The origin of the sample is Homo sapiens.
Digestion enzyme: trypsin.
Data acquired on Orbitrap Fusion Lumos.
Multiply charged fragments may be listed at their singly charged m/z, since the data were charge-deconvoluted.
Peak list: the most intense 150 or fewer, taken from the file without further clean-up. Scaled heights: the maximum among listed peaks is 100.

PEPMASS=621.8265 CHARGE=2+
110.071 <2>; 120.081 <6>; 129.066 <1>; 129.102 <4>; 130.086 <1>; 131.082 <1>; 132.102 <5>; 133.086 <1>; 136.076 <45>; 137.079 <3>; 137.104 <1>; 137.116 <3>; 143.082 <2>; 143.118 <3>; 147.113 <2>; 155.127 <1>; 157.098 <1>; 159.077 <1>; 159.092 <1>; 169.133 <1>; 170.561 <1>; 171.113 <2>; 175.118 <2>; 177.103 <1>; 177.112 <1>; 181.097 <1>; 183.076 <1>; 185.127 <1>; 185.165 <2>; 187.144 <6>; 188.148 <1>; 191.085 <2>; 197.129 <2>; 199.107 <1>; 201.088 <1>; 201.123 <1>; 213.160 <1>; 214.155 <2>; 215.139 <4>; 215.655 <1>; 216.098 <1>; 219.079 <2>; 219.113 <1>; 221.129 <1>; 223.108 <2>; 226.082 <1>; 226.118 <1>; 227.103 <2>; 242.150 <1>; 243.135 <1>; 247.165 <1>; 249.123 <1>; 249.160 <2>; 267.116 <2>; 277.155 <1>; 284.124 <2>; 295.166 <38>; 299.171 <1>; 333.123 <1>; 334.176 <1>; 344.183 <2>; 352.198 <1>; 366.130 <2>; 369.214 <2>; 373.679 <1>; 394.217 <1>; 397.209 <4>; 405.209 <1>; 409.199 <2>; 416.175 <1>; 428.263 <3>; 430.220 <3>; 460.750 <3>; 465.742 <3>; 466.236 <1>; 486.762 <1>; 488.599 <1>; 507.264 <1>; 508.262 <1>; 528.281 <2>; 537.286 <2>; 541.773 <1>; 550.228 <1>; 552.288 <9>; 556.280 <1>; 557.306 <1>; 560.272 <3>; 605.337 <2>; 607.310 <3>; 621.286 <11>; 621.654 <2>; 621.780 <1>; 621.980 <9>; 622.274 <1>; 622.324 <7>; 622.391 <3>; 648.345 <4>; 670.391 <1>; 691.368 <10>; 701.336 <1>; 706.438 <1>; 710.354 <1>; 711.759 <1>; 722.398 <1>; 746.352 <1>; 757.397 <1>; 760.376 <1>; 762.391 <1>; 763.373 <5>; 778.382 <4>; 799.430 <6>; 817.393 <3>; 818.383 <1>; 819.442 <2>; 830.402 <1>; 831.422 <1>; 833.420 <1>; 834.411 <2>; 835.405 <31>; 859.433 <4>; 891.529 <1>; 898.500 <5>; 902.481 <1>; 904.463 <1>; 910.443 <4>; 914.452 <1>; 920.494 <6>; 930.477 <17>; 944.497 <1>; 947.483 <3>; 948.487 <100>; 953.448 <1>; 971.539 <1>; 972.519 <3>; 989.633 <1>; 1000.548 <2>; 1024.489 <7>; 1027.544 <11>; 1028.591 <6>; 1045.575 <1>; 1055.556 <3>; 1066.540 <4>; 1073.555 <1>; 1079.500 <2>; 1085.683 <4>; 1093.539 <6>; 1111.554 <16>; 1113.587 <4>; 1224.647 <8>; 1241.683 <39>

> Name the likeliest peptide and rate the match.
K[Label:13C(6)15N(2)]QEGTPEGLYL
Estimated probability: 99%

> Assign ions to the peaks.
132.102 y1
295.166 y2
691.368 y6
394.217 b3
552.288 b5
778.382 b7
835.405 b8
948.487 b9
1111.554 b10
556.280 b10^2
277.155 y2-H2O
831.422 y8-H2O
247.165 b2-H2O
760.376 b7-H2O
817.393 b8-H2O
818.383 b8-NH3
409.199 b8-H2O^2
930.477 b9-H2O
465.742 b9-H2O^2
466.236 b9-NH3^2
1093.539 b10-H2O
920.494 a9
131.082 int. GT-CO
143.118 int. GL-CO
159.077 int. GT
171.113 int. GL
181.097 int. TP-H2O
199.107 int. TP
227.103 int. PE
284.124 int. PEG
334.176 int. GLY
397.209 int. PEGL
416.175 int. QEGT
560.272 int. PEGLY
136.076 immonium Y
137.079 immonium Y isotope

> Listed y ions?
y1, y2 and y6.

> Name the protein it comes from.
26S proteasome regulatory subunit 4 (PSMC1, P62191), residues 430 to 440.

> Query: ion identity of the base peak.
m/z 948.487 is labelled b9, which refers to the first 9 residues (KQEGTPEGL), charge 1+.